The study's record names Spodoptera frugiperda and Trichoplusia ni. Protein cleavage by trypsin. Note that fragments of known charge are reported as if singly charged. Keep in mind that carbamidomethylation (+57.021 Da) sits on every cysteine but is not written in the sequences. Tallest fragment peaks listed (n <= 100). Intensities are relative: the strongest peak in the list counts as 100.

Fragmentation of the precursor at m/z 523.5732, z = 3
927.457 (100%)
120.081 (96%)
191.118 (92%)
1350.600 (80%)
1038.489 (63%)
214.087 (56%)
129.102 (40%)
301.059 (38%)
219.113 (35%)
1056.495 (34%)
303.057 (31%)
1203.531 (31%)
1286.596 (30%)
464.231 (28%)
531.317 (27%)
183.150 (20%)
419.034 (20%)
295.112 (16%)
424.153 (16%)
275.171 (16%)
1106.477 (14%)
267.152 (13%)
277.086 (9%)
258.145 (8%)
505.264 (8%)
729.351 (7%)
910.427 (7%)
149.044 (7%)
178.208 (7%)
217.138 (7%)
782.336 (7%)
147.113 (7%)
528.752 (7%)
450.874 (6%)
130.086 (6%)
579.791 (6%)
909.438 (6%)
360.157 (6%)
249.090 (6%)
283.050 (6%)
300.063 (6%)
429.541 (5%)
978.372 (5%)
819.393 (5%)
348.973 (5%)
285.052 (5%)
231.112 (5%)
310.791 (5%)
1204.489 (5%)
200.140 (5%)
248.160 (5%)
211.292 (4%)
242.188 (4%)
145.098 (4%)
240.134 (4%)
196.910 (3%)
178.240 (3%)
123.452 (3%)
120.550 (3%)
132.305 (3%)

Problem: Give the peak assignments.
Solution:
y1: 147.113
y2: 275.171
y4: 505.264
y6: 729.351
y8: 927.457
y8(2+): 464.231
y9: 1056.495
y9(2+): 528.752
y10: 1203.531
y11: 1350.600
y11(3+): 450.874
b2: 219.113
y1-H2O: 129.102
y1-NH3: 130.086
y2-NH3: 258.145
y8-H2O: 909.438
y8-NH3: 910.427
y9-H2O: 1038.489
y11-CH4SO: 1286.596
a2: 191.118
internal M(ox)E-CO: 249.090
internal M(ox)E: 277.086
internal FM(ox): 295.112
internal FM(ox)E: 424.153
immonium F: 120.081

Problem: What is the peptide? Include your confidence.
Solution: AFFM(ox)EPTSHTEQK
Match confidence: almost certain, 99%
Could also be: nothing close